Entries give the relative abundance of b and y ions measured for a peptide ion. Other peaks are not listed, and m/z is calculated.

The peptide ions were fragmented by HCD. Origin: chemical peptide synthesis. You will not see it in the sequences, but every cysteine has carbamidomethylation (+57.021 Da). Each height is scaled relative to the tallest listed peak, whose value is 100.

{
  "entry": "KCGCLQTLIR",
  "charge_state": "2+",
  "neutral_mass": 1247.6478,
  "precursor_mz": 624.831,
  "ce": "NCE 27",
  "mz": [175.119, 288.203, 289.133, 401.287, 502.335, 560.784, 619.269, 630.393, 743.477, 848.375, 903.508, 960.530, 1074.543, 1120.560],
  "intensity": [22, 5, 15, 6, 11, 34, 6, 12, 11, 3, 9, 66, 10, 100],
  "ion": ["y1", "y2", "b2", "y3", "y4", "y9++", "b5", "y5", "y6", "b7", "y7", "y8", "b9", "y9"]
}

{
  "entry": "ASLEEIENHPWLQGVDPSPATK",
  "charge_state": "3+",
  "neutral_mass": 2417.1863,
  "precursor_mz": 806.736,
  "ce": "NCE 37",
  "mz": [147.113, 159.076, 248.160, 272.160, 300.671, 319.198, 358.185, 401.203, 416.250, 503.282, 512.241, 530.246, 600.335, 643.330, 715.362, 814.430, 871.452, 999.511, 1023.474, 1112.595, 1120.527, 1298.674, 1395.727, 1419.690],
  "intensity": [8, 13, 28, 4, 2, 7, 2, 6, 91, 13, 5, 4, 100, 2, 12, 2, 13, 3, 2, 4, 1, 3, 9, 3],
  "ion": ["y1", "b2", "y2", "b3", "y6++", "y3", "y7++", "b4", "y4", "y5", "b9++", "b5", "y6", "b6", "y7", "y8", "y9", "y10", "b9", "y11", "b10", "y12", "y13", "b12"]
}

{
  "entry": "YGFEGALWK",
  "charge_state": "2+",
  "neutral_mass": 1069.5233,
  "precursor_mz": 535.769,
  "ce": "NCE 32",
  "mz": [147.113, 221.092, 333.192, 368.160, 425.727, 446.276, 497.203, 517.313, 574.335, 625.262, 703.377, 738.346, 850.446, 907.467, 924.425],
  "intensity": [26, 63, 87, 14, 7, 27, 4, 10, 90, 2, 58, 2, 46, 100, 1],
  "ion": ["y1", "b2", "y2", "b3", "y7++", "y3", "b4", "y4", "y5", "b6", "y6", "b7", "y7", "y8", "b8"]
}

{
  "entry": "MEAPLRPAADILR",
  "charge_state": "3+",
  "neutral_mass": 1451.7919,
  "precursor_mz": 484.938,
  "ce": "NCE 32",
  "mz": [175.119, 261.090, 288.203, 332.127, 401.287, 456.275, 512.817, 561.343, 596.862, 661.383, 755.441],
  "intensity": [14, 28, 2, 6, 17, 2, 6, 68, 100, 52, 13],
  "ion": ["y1", "b2", "y2", "b3", "y3", "y8++", "y9++", "y10++", "y11++", "y12++", "y7"]
}

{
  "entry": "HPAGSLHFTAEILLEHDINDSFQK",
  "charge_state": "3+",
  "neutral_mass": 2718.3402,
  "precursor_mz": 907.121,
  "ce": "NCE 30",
  "mz": [147.113, 235.119, 350.680, 509.272, 510.257, 552.259, 563.294, 574.778, 631.320, 673.323, 687.862, 738.342, 966.453, 1103.512, 1232.554, 1243.122, 1291.648, 1345.638],
  "intensity": [32, 100, 14, 39, 13, 14, 13, 96, 65, 12, 13, 12, 39, 58, 17, 25, 17, 13],
  "ion": ["y1", "b2", "b7++", "y4", "b10++", "y9++", "b6", "b11++", "b12++", "y11++", "b13++", "y6", "y8", "y9", "y10", "y22++", "y23++", "y11"]
}

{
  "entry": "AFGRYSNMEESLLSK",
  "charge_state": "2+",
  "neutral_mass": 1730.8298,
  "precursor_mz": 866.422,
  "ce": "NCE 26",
  "mz": [147.113, 234.145, 347.229, 432.235, 460.313, 528.732, 547.345, 593.253, 595.299, 636.769, 676.388, 682.331, 693.311, 749.853, 757.369, 793.369, 796.374, 805.430, 830.904, 927.414, 1056.457, 1137.546, 1185.499, 1272.531, 1300.609, 1385.615, 1498.699, 1585.732],
  "intensity": [29, 100, 51, 9, 11, 8, 24, 24, 4, 39, 15, 3, 12, 10, 7, 11, 4, 2, 2, 14, 22, 6, 25, 27, 3, 40, 34, 8],
  "ion": ["y1", "y2", "y3", "b4", "y4", "b9++", "y5", "b10++", "b5", "b11++", "y6", "b6", "b12++", "b13++", "y13++", "b14++", "b7", "y7", "y14++", "b8", "b9", "y10", "b10", "b11", "y11", "b12", "b13", "b14"]
}

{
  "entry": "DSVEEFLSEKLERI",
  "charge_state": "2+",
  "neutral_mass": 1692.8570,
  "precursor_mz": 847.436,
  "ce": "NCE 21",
  "mz": [288.203, 302.135, 417.246, 431.177, 530.330, 560.220, 567.830, 632.351, 658.425, 696.872, 707.288, 746.406, 781.888, 787.467, 789.922, 820.372, 874.499, 987.583, 1036.447, 1134.652, 1277.626],
  "intensity": [30, 5, 21, 16, 32, 24, 14, 28, 44, 49, 27, 23, 100, 21, 86, 22, 64, 31, 10, 29, 10],
  "ion": ["y2", "b3", "y3", "b4", "y4", "b5", "y9++", "y10++", "y5", "y11++", "b6", "y12++", "b13++", "y6", "y13++", "b7", "y7", "y8", "b9", "y9", "b11"]
}